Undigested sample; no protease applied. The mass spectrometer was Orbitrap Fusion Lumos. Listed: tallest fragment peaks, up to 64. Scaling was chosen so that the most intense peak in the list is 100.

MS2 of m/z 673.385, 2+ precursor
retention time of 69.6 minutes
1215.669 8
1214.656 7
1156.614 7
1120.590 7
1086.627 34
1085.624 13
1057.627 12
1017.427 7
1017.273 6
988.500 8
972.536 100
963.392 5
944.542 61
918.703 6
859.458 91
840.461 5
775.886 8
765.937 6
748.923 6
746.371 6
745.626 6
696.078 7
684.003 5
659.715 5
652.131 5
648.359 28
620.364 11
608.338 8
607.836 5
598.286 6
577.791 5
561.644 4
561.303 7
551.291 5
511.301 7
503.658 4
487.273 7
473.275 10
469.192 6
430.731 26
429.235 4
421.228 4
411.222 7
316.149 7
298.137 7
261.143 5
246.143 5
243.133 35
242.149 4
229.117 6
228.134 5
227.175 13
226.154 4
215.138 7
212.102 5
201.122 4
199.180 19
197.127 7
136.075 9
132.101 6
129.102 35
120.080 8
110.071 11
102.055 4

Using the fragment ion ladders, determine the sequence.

The precursor, m/z 673.385 with charge state 2+, has neutral mass 1344.755 Da.

Take a proton (1.007) as the start and read the b series from the N-terminus:
b2 227.175: +226.168 = maybe L/I + L/I
b4 511.301: +284.126 = a gap that may be F + H (this step gives no order)
b5 648.359: +137.058 = H
b7 859.458: +211.099 = a gap that may be N + P (this step gives no order)
b8 972.536: +113.078 = L/I
b9 1085.624: +113.088 = L/I
b10 1214.656: +129.032 = E
What remains between the final b ion and the whole peptide (MH+, less water)? 113.10 = L/I

From these steps alone: <gap 226.168><gap 284.126>H<gap 211.099>LLEL. Mass does not tell L from I, so L stands for either.

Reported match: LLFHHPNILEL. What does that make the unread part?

226.168: LL, 226.168 by calculation
284.126: FH, 284.127 by calculation
211.099: PN, 211.096 by calculation
Total: 1344.755 Da calculated, 1344.755 Da from the precursor.

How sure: confident
Peak labels: 132.10 = y1; 261.14 = y2; 227.18 = b2; 511.30 = b4; 648.36 = b5; 859.46 = b7; 972.54 = b8; 1085.62 = b9; 1214.66 = b10; 607.84 = b10++; 243.13 = y2-H2O; 551.29 = y9-H2O++; 421.23 = b7-H2O++; 199.18 = a2; 620.36 = a5; 944.54 = a8; 1057.63 = a9; 212.10 = internal PN; 228.13 = internal NI; 102.06 = immonium E; 110.07 = immonium H; 120.08 = immonium F; 1215.67 = b10 iso1